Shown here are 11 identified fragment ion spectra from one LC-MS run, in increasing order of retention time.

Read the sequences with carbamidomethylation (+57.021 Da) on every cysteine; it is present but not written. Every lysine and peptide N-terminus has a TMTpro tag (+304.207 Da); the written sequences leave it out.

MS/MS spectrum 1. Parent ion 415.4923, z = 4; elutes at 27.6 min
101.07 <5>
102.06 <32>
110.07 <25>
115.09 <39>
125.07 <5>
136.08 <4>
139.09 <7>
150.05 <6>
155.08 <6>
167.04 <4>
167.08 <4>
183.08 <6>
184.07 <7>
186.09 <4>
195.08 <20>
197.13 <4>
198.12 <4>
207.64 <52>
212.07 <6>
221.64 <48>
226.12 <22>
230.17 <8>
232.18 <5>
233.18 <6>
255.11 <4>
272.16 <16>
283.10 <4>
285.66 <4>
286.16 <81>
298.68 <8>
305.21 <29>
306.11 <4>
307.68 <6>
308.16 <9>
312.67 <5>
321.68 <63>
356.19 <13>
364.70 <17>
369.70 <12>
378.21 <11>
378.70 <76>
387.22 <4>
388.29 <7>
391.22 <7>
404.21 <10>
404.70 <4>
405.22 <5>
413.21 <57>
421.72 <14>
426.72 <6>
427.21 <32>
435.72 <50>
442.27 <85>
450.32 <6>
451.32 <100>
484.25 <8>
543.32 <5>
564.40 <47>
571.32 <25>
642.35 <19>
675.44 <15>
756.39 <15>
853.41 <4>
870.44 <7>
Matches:
1) HEANNPQLK 99%
Fragment annotation: 451.32 -> y_1 | 442.27 -> b_1 | 286.16 -> b_2(2+) | 378.70 -> b_4(2+) | 321.68 -> b_3(2+) | 435.72 -> b_5(2+) | 221.64 -> b_1(2+) | 564.40 -> y_2 | 102.06 -> immonium E | 427.21 -> b_5-NH3(2+) | 305.21 -> tag ion | 110.07 -> immonium H | 571.32 -> b_2 | 226.12 -> int PQ | 642.35 -> b_3 | 675.44 -> y_3-NH3 | 756.39 -> b_4 | 369.70 -> b_4-H2O(2+) | 484.25 -> b_6(2+) | 870.44 -> b_5 | 426.72 -> b_5-H2O(2+) | 312.67 -> b_3-H2O(2+) | 101.07 -> immonium Q | 543.32 -> a_2 | 186.09 -> int AN | 198.12 -> int PQ-CO | 853.41 -> b_5-NH3

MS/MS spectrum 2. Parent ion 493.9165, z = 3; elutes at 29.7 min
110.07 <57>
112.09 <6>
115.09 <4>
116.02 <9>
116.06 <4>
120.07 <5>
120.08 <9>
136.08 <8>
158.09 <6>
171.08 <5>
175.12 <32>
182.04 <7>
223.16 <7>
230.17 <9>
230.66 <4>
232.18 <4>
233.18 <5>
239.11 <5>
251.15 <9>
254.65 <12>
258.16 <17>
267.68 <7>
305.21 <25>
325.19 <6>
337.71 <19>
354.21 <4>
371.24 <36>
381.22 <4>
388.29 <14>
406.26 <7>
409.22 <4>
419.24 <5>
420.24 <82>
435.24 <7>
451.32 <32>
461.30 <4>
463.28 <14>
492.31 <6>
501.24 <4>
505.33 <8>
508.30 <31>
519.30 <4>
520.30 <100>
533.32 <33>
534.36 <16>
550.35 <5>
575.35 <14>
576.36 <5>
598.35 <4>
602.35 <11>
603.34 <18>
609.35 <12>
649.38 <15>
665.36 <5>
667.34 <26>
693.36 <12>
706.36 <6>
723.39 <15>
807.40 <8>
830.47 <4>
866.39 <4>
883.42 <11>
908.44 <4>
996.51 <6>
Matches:
1) DLCNTHLM(+15.99)R 99%
Fragment annotation: 420.24 -> b_1 | 110.07 -> immonium H | 371.24 -> y_3-CH4SO | 533.32 -> b_2 | 175.12 -> y_1 | 508.30 -> y_4-CH4SO | 305.21 -> tag ion | 258.16 -> y_2-CH4SO | 723.39 -> y_6-CH4SO | 609.35 -> y_5-CH4SO | 693.36 -> b_3 | 883.42 -> y_7-CH4SO | 807.40 -> b_4 | 505.33 -> a_2 | 435.24 -> y_3 | 158.09 -> y_1-NH3 | 112.09 -> immonium R-NH3 | 996.51 -> y_8-CH4SO | 665.36 -> a_3 | 908.44 -> b_5

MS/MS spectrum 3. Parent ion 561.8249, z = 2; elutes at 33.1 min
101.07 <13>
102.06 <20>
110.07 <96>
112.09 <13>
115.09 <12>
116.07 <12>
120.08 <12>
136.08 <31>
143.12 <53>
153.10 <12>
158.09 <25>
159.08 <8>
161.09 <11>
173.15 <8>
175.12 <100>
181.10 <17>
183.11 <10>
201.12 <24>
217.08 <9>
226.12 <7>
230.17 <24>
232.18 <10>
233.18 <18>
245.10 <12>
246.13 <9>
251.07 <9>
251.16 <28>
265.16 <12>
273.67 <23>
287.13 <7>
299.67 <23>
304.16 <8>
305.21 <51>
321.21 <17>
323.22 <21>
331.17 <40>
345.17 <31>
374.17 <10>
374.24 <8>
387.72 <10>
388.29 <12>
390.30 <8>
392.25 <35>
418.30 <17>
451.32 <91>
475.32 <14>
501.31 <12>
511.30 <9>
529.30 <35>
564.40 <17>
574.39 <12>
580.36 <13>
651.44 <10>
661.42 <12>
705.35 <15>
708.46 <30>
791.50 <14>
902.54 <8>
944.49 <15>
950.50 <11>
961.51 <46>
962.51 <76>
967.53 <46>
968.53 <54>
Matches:
1) LGVSASER 99%
Fragment annotation: 175.12 -> y_1 | 305.21 -> tag ion | 158.09 -> y_1-NH3 | 102.06 -> immonium E | 418.30 -> b_1 | 705.35 -> y_7 | 475.32 -> b_2 | 112.09 -> immonium R-NH3 | 661.42 -> b_4 | 574.39 -> b_3 | 374.17 -> y_3-NH3 | 304.16 -> y_2 | 390.30 -> a_1 | 287.13 -> y_2-NH3

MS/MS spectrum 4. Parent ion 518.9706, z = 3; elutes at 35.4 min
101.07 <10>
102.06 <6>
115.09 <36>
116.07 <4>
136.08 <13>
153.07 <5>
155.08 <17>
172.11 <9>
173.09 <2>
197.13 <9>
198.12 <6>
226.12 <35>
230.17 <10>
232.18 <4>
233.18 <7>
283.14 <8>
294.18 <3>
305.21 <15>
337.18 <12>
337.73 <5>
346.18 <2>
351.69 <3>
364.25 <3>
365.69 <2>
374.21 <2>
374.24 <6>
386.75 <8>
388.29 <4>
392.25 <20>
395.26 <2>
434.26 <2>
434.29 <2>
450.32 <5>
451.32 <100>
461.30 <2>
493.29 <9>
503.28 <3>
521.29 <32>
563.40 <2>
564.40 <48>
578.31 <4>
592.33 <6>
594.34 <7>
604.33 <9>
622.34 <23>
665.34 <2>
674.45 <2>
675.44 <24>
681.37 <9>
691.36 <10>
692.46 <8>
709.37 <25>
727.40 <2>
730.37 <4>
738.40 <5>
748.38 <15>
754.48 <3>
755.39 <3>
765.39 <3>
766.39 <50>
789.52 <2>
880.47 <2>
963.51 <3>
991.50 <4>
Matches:
1) SETSGPQIK 99%
Fragment annotation: 451.32 -> y_1 | 766.39 -> b_5 | 564.40 -> y_2 | 226.12 -> int PQ | 521.29 -> b_2 | 709.37 -> b_4 | 675.44 -> y_3-NH3 | 622.34 -> b_3 | 392.25 -> b_1 | 155.08 -> int GP | 748.38 -> b_5-H2O | 305.21 -> tag ion | 691.36 -> b_4-H2O | 101.07 -> immonium Q | 604.33 -> b_3-H2O | 681.37 -> a_4 | 493.29 -> a_2 | 386.75 -> y_4-NH3(2+) | 692.46 -> y_3 | 283.14 -> int GPQ | 594.34 -> a_3 | 198.12 -> int PQ-CO | 102.06 -> immonium E | 738.40 -> a_5 | 991.50 -> b_7 | 364.25 -> a_1 | 503.28 -> b_2-H2O | 963.51 -> a_7 | 674.45 -> y_3-H2O | 434.29 -> y_1-NH3 | 395.26 -> y_4(2+) | 789.52 -> y_4

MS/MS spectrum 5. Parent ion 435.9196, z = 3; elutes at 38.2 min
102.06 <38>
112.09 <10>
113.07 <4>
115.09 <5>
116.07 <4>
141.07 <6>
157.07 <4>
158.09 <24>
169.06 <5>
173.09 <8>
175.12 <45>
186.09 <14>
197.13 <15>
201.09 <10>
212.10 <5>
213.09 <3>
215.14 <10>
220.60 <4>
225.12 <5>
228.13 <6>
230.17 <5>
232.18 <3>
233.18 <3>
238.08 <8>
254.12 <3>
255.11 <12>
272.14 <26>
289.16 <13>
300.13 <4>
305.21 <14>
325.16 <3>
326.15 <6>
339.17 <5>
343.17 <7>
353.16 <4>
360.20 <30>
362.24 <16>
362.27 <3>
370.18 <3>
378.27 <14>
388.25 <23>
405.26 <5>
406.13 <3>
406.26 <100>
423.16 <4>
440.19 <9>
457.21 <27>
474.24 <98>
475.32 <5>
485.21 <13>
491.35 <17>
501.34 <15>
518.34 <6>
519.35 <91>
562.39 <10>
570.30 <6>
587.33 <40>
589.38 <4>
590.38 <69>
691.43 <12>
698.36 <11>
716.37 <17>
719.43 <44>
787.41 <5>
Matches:
1) TLAEINANR 99%
Fragment annotation: 406.26 -> b_1 | 474.24 -> y_4 | 519.35 -> b_2 | 590.38 -> b_3 | 175.12 -> y_1 | 719.43 -> b_4 | 587.33 -> y_5 | 102.06 -> immonium E | 360.20 -> y_3 | 457.21 -> y_4-NH3 | 272.14 -> y_2-NH3 | 158.09 -> y_1-NH3 | 491.35 -> a_2 | 716.37 -> y_6 | 501.34 -> b_2-H2O | 186.09 -> int NA | 378.27 -> a_1 | 305.21 -> tag ion | 289.16 -> y_2 | 691.43 -> a_4 | 698.36 -> y_6-H2O | 562.39 -> a_3 | 201.09 -> int AE | 112.09 -> immonium R-NH3 | 173.09 -> int AE-CO | 343.17 -> y_3-NH3 | 228.13 -> int IN | 570.30 -> y_5-NH3 | 787.41 -> y_7 | 300.13 -> int NAN

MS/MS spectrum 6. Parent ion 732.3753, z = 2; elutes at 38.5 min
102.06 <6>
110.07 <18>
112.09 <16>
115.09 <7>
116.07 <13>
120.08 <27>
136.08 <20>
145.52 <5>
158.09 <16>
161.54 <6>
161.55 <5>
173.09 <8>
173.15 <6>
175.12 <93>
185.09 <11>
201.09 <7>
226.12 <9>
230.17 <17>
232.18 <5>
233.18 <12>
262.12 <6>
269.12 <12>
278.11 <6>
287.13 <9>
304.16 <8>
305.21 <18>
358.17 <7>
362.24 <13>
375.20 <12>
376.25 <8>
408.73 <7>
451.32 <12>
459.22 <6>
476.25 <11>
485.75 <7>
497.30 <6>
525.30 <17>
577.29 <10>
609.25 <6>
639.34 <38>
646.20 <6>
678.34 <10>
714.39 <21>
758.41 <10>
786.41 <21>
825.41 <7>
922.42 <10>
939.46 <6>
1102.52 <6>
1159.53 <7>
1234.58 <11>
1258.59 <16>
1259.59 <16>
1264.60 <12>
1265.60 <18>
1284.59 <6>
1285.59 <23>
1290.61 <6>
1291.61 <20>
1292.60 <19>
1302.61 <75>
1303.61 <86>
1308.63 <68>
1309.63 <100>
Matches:
1) GYNFTTTAER 99%
Fragment annotation: 175.12 -> y_1 | 639.34 -> b_3 | 120.08 -> immonium F | 786.41 -> b_4 | 136.08 -> immonium Y | 305.21 -> tag ion | 525.30 -> b_2 | 112.09 -> immonium R-NH3 | 158.09 -> y_1-NH3 | 362.24 -> b_1 | 375.20 -> y_3 | 476.25 -> y_4 | 678.34 -> y_6 | 922.42 -> y_8-NH3 | 758.41 -> a_4 | 577.29 -> y_5 | 287.13 -> y_2-NH3 | 304.16 -> y_2 | 825.41 -> y_7 | 358.17 -> y_3-NH3 | 497.30 -> a_2 | 459.22 -> y_4-NH3 | 1102.52 -> y_9 | 102.06 -> immonium E | 939.46 -> y_8

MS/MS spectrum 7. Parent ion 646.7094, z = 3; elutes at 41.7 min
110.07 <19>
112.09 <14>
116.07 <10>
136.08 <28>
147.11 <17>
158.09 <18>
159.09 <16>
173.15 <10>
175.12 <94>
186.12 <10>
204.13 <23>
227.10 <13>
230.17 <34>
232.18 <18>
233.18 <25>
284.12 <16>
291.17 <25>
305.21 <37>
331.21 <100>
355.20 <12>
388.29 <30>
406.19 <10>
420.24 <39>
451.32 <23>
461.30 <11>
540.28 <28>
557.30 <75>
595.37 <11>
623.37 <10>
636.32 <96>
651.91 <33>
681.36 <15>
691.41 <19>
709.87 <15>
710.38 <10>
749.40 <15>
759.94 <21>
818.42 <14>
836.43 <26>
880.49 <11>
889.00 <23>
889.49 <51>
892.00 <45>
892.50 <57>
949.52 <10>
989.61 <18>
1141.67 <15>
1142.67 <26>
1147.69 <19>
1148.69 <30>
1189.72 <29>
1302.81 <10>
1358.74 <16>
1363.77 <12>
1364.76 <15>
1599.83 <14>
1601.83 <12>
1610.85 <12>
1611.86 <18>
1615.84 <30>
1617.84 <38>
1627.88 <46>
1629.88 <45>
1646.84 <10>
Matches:
1) DTDISIKPEGVR 99%
Fragment annotation: 331.21 -> y_3 | 636.32 -> b_3 | 175.12 -> y_1 | 557.30 -> y_5 | 420.24 -> b_1 | 305.21 -> tag ion | 651.91 -> y_9(2+) | 1189.72 -> y_8 | 540.28 -> y_5-NH3 | 836.43 -> b_5 | 759.94 -> y_11(2+) | 691.41 -> b_7(2+) | 158.09 -> y_1-NH3 | 989.61 -> y_6 | 284.12 -> int PEG | 749.40 -> b_4 | 112.09 -> immonium R-NH3 | 818.42 -> b_5-H2O | 595.37 -> y_8(2+) | 1302.81 -> y_9 | 949.52 -> b_6

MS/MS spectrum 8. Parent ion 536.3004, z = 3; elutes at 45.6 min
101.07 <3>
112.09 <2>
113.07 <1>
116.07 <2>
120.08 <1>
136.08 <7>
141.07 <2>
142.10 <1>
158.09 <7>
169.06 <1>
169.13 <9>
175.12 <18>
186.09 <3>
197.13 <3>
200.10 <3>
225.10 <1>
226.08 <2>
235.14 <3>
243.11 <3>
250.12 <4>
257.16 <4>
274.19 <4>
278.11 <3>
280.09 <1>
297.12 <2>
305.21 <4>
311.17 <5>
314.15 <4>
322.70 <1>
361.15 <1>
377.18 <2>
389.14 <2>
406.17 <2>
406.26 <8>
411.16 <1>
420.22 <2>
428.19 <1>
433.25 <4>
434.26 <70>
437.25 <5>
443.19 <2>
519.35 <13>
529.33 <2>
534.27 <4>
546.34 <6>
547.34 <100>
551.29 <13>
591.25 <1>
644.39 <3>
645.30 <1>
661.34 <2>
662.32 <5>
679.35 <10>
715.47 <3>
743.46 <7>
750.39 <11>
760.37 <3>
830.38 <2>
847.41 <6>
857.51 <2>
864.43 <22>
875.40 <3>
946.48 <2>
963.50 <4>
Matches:
1) ELPVNAQNYVR 99%
Fragment annotation: 547.34 -> b_2 | 434.26 -> b_1 | 864.43 -> y_7 | 175.12 -> y_1 | 519.35 -> a_2 | 551.29 -> y_4 | 750.39 -> y_6 | 679.35 -> y_5 | 169.13 -> int PV-CO | 406.26 -> a_1 | 158.09 -> y_1-NH3 | 136.08 -> immonium Y | 743.46 -> b_4 | 847.41 -> y_7-NH3 | 437.25 -> y_3 | 662.32 -> y_5-NH3 | 311.17 -> int PVN | 250.12 -> int NY-CO | 314.15 -> int NAQ | 534.27 -> y_4-NH3 | 274.19 -> y_2 | 257.16 -> y_2-NH3 | 305.21 -> tag ion | 963.50 -> y_8 | 715.47 -> a_4 | 101.07 -> immonium Q | 186.09 -> int NA | 644.39 -> b_3 | 243.11 -> int QN | 197.13 -> int PV | 278.11 -> int NY | 200.10 -> int AQ | 420.22 -> y_3-NH3 | 946.48 -> y_8-NH3 | 406.17 -> int QNY | 857.51 -> b_5 | 529.33 -> b_2-H2O | 377.18 -> int NYV | 112.09 -> immonium R-NH3 | 428.19 -> int NAQN

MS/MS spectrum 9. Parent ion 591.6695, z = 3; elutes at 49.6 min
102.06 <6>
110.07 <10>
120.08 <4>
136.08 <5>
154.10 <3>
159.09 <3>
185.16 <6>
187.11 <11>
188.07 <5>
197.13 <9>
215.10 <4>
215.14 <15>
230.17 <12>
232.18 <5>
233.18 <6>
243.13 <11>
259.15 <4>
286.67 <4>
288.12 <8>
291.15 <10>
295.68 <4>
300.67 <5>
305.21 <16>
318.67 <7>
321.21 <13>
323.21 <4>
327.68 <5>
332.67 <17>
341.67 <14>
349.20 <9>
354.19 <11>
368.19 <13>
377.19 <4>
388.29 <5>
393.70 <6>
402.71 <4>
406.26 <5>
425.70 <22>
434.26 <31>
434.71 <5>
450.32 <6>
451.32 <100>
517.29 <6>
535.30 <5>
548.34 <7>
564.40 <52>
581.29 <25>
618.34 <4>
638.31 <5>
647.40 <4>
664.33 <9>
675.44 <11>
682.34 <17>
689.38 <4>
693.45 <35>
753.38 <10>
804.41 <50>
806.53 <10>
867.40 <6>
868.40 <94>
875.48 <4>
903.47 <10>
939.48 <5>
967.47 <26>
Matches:
1) EM(+15.99)TADVIELK 99%
Fragment annotation: 451.32 -> y_1 | 868.40 -> b_5 | 564.40 -> y_2 | 804.41 -> b_5-CH4SO | 693.45 -> y_3 | 434.26 -> b_1 | 967.47 -> b_6 | 581.29 -> b_2 | 682.34 -> b_3 | 305.21 -> tag ion | 215.14 -> int IE-CO | 187.11 -> int DV-CO | 675.44 -> y_3-H2O | 243.13 -> int IE | 753.38 -> b_4 | 903.47 -> b_6-CH4SO | 806.53 -> y_4 | 664.33 -> b_3-H2O | 288.12 -> int TAD | 102.06 -> immonium E | 517.29 -> b_2-CH4SO | 939.48 -> a_6 | 406.26 -> a_1 | 618.34 -> b_3-CH4SO | 689.38 -> b_4-CH4SO | 215.10 -> int DV

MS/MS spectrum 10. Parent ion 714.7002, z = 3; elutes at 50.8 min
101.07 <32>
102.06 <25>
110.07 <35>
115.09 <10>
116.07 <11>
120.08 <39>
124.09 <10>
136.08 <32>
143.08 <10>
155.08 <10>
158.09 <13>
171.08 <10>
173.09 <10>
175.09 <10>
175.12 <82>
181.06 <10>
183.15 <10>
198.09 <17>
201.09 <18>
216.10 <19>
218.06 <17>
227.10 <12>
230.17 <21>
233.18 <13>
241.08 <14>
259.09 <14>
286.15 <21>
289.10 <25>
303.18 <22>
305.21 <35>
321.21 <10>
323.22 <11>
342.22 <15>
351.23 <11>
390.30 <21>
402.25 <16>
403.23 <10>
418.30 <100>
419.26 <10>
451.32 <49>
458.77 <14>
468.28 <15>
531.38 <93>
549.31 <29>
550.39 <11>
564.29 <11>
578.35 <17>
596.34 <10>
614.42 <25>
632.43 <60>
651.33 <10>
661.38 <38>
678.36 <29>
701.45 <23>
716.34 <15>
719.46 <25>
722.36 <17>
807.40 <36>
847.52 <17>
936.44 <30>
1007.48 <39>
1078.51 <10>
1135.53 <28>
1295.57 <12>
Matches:
1) LLTSQCGAAEEEFVQR 99%
Fragment annotation: 418.30 -> b_1 | 531.38 -> b_2 | 175.12 -> y_1 | 632.43 -> b_3 | 120.08 -> immonium F | 1007.48 -> y_8 | 807.40 -> y_6 | 305.21 -> tag ion | 101.07 -> immonium Q | 936.44 -> y_7 | 549.31 -> y_4 | 678.36 -> y_5 | 1135.53 -> y_10 | 614.42 -> b_3-H2O | 289.10 -> int QC | 102.06 -> immonium E | 719.46 -> b_4 | 701.45 -> b_4-H2O | 303.18 -> y_2 | 390.30 -> a_1 | 286.15 -> y_2-NH3 | 216.10 -> int SQ | 201.09 -> int AE | 218.06 -> int CG | 847.52 -> b_5 | 198.09 -> int SQ-H2O | 402.25 -> y_3 | 241.08 -> int EE-H2O | 259.09 -> int EE | 158.09 -> y_1-NH3 | 1295.57 -> y_11 | 1078.51 -> y_9 | 173.09 -> int AE-CO | 143.08 -> int AA | 115.09 -> int AA-CO

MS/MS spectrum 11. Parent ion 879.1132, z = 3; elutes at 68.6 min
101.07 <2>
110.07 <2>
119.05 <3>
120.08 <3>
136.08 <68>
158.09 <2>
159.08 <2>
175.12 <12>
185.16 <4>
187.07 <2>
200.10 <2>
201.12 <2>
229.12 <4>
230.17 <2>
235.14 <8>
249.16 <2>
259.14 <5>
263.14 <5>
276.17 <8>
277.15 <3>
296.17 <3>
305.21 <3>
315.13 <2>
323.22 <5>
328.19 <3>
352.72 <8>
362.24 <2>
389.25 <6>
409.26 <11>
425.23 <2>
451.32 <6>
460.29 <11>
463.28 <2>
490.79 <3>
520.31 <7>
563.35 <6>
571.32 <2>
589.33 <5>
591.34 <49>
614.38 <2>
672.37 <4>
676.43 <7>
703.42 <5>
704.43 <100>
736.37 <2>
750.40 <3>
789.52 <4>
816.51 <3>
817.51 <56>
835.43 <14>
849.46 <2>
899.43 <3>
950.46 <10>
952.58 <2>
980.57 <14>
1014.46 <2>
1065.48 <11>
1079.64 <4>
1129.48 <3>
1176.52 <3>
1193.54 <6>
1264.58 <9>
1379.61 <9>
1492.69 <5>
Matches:
1) GTGALIYVIDAQDDYM(+15.99)EALTR 99%
Fragment annotation: 704.43 -> b_5 | 136.08 -> immonium Y | 817.51 -> b_6 | 591.34 -> b_4 | 835.43 -> y_7-CH4SO | 980.57 -> b_7 | 175.12 -> y_1 | 1065.48 -> y_9-CH4SO | 460.29 -> y_4 | 950.46 -> y_8-CH4SO | 1264.58 -> y_11-CH4SO | 1379.61 -> y_12-CH4SO | 235.14 -> int YV-CO | 276.17 -> y_2 | 520.31 -> b_3 | 676.43 -> a_5 | 389.25 -> y_3 | 1193.54 -> y_10-CH4SO | 563.35 -> a_4 | 589.33 -> y_5 | 263.14 -> int YV | 1492.69 -> y_13-CH4SO | 259.14 -> y_2-NH3 | 789.52 -> a_6 | 229.12 -> int ID | 1079.64 -> b_8 | 672.37 -> y_6-CH4SO | 1129.48 -> y_9 | 899.43 -> y_7 | 277.15 -> int IY | 305.21 -> tag ion | 328.19 -> int VID | 101.07 -> immonium Q | 736.37 -> y_6 | 1014.46 -> y_8 | 362.24 -> b_1 | 952.58 -> a_7 | 463.28 -> b_2 | 158.09 -> y_1-NH3 | 571.32 -> y_5-H2O | 159.08 -> int TG | 201.12 -> int ID-CO | 200.10 -> int AQ | 187.07 -> int DA | 249.16 -> int IY-CO | 315.13 -> int DAQ

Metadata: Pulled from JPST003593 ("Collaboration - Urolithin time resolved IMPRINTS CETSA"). Organism of origin: Homo sapiens. Time-resolved IMPRINTS-CETSA was used to profile changes in protein thermal stability and abundance in HEK293 cells treated with urolithin. Cells from three biological replicates treated with DMSO or urolithin for 30 min, 2 h, 6 h and 12 h were heated and multiplexed with TMT16 labels, and each multiplex was fractionated before LC-MS. HEK293 cells treated, heat-challenged (IMPRINTS-CETSA), soluble proteins digested, TMT16-labelled, pooled and fractionated offline; fractions analysed by LC-MS/MS on a Q Exactive. Sample conditions: strain: HEK293; material: cells; fraction: 8. The proteins underwent trypsin digestion. Acquisition: HCD on Q Exactive.